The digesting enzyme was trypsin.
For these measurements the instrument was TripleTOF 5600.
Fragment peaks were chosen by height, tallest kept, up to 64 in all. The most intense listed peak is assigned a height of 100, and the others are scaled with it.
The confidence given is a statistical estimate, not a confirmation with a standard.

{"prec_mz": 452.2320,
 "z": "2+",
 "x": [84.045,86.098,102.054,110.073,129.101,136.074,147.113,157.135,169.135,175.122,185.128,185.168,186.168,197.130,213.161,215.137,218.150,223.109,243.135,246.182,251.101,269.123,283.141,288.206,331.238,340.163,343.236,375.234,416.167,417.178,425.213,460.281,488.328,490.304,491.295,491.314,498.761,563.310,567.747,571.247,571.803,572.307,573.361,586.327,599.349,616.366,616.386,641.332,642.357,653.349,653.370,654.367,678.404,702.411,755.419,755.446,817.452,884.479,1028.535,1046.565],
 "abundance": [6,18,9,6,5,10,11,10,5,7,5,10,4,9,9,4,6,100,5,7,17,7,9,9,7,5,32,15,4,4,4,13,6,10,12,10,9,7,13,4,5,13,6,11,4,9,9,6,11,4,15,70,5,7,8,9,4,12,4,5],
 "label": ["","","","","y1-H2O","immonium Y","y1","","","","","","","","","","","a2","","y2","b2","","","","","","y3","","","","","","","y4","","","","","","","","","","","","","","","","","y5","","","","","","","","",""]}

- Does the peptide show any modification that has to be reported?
  No, none.

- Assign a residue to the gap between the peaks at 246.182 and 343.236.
  Delta = 97.054; match: proline (P) (residue mass 97.053).

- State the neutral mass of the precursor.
  Computed: 902.449 Da. Method: (m/z − 1.00728) × 2.

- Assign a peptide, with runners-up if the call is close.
  SYYFPVK (high, 99%)

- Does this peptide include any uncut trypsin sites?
  No, none.